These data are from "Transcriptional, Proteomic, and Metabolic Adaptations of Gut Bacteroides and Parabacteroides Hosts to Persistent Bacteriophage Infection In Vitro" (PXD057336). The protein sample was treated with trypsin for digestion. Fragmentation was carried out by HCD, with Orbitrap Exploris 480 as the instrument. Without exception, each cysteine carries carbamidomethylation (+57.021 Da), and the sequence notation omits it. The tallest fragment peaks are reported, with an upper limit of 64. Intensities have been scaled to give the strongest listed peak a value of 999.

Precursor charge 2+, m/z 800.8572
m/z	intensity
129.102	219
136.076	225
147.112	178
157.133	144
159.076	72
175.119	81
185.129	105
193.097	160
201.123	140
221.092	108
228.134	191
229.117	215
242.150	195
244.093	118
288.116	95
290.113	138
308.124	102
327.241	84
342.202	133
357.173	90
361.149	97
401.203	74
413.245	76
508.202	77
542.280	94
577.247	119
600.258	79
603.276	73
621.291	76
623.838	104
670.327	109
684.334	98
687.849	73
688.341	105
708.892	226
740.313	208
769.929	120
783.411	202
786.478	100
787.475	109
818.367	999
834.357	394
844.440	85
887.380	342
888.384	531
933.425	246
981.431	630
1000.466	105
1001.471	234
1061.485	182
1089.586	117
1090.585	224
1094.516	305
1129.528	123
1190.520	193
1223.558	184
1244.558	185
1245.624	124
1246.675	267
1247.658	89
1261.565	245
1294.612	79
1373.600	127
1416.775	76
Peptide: INEDQ(deam)IFYCNQR, uncertain / INEDQIFYCNQR at M+1, outside chance / IN(deam)EDQIFYCNQR, outside chance
Measured neutral mass: 1599.700 Da
Peaks accounted for under the best match: 175.119 (y(1)+); 577.247 (y(4)+); 740.313 (y(5)+); 887.380 (y(6)+); 1000.466 (y(7)+); 1129.528 (y(8)+); 1244.558 (y(9)+); 1373.600 (y(10)+); 228.134 (b(2)+); 357.173 (b(3)+); 136.076 (imm Y)